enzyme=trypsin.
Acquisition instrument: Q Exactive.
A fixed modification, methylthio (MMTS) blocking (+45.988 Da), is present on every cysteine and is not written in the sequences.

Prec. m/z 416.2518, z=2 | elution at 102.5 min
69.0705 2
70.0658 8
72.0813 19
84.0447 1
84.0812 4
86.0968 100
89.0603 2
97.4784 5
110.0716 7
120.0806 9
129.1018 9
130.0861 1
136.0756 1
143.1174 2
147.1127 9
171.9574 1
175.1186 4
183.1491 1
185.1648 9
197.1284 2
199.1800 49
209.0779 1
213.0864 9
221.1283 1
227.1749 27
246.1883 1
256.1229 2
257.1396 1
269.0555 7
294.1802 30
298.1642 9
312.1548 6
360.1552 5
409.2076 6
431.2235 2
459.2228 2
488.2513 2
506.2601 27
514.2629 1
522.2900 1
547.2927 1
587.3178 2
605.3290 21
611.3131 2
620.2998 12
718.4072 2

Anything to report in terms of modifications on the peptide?
Modifications to report: none.

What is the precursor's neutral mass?
By the relation M = (m/z − 1.00728) × 2, M is 830.489 Da.

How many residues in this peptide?
A total of 7 residues.

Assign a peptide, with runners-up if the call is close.
LIVPDFK [confident, 99%]

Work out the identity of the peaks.
70.0658	immonium P
72.0813	immonium V
84.0812	immonium K-NH3
86.0968	immonium L/I
120.0806	immonium F
129.1018	y1-H2O
130.0861	y1-NH3
147.1127	y1
197.1284	int(VP)
199.1800	a2
213.0864	int(PD)
227.1749	b2
294.1802	y2
312.1548	int(VPD)
360.1552	int(PDF)
409.2076	y3
459.2228	int(VPDF)
488.2513	y4-H2O
506.2601	y4
587.3178	y5-H2O
605.3290	y5
718.4072	y6

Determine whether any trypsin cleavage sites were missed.
None.

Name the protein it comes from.
Regulatory protein ADR1 (ADR1, P07248), residues 382 to 388.

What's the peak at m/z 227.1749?
That peak, m/z 227.1749, is b2: the first 2 residues (LI), charge 1+.